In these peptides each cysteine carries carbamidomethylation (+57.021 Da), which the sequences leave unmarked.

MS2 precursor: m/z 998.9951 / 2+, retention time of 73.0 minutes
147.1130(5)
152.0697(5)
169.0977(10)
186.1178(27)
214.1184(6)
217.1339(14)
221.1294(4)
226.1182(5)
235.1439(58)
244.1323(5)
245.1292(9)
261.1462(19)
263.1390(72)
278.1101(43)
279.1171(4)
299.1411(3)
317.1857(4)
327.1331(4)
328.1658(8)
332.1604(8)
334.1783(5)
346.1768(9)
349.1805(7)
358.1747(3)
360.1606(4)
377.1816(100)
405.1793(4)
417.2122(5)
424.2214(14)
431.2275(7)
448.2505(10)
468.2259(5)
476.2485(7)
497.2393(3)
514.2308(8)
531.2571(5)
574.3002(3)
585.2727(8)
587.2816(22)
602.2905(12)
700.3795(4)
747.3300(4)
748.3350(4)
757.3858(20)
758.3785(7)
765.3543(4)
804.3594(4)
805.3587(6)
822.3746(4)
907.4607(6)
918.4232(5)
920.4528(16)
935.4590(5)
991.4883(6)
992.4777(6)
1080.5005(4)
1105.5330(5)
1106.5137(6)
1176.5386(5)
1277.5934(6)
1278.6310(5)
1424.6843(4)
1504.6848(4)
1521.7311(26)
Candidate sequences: {"VYNVPFTANAYGIYYNK": "confident, 99%"}
Modifications: none
Chemical formula: C96H133N21O26
Calculated monoisotopic mass: 1995.9731 Da
Intensity explained: 60%
Cleavages seen: 11 of 16
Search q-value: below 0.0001
Source protein: Sugar ABC transporter, sugar-binding protein (rafE, A0A0H2URJ7)
Protein positions: 134-150
Protein's organism: Streptococcus pneumoniae
Measured neutral mass: 1995.976 Da
Residues the ladder does not order: V1-Y2, F6-A8, G12-I13, Y15-N16
Fragment annotation:
mz,ion
147.1130,y1
214.1184,internal-NV
235.1439,a2
244.1323,y2-NH3
245.1292,b2-H2O
263.1390,b2
299.1411,internal-YY-CO
327.1331,internal-YY
328.1658,internal-PFT-H2O
334.1783,internal-YGI
346.1768,internal-PFT
358.1747,internal-TANA
377.1816,b3
417.2122,internal-PFTA
424.2214,y3
476.2485,b4
497.2393,internal-YGIY
531.2571,internal-PFTAN
587.2816,y4
602.2905,internal-PFTANA
757.3858,y6
920.4528,y7
991.4883,y8
1105.5330,y9
1424.6843,y12
1521.7311,y13

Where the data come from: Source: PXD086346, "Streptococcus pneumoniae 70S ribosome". Organism of origin: Streptococcus pneumoniae TIGR4. The sample: strain: TIGR4; material: purified 70S ribosome; genotype: wild type; extract: in-gel trypsin digest, three gel slices. The digesting enzyme was trypsin. The instrument in this experiment was Q Exactive HF.